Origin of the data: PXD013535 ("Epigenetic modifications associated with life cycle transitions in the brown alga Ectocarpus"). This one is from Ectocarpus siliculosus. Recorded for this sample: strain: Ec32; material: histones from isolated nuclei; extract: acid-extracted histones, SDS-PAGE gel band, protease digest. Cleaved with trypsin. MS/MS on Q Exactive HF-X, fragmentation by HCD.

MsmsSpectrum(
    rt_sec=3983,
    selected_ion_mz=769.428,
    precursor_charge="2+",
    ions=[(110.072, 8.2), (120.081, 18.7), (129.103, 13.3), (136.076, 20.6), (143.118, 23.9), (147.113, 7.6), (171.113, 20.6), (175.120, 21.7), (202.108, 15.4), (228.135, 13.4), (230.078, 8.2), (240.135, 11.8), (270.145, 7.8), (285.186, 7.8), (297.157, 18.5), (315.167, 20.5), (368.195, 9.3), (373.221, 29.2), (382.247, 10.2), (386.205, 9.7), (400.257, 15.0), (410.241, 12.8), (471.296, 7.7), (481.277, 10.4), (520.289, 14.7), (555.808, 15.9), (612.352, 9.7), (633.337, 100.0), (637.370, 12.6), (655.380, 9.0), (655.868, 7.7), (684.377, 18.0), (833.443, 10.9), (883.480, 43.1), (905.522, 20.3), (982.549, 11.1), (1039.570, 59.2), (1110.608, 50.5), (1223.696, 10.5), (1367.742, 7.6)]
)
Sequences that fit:
1) GLGSLAGVIHPYPTR (99%)
Chemical formula: C70H112N20O19 | Share of listed intensity explained: 79% | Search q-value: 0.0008 | Organism: Ectocarpus siliculosus | Cleavage: one end was not made by the enzyme | Residues whose order the peaks leave open: G1-L2, I9-H10, P11-Y12, P13-T14
Marked peaks: 175.120 y1 +R; 373.221 y3 +PT; 633.337 y5 +PY; 883.480 y7 +IH; 982.549 y8 +V; 1039.570 y9 +G; 520.289 y9^2; 1110.608 y10 +A; 555.808 y10^2; 1223.696 y11 +L; 612.352 y11^2; 655.868 y12^2 +S; 1367.742 y13 +G; 684.377 y13^2; 171.113 b2 +GL; 228.135 b3 +G; 315.167 b4 +S; 655.380 b8; 905.522 b10 +IH; 297.157 b4-18; 410.241 b5-18; 481.277 b6-18; 637.370 b8-18; 143.118 a2; 110.072 immonium H; 136.076 immonium Y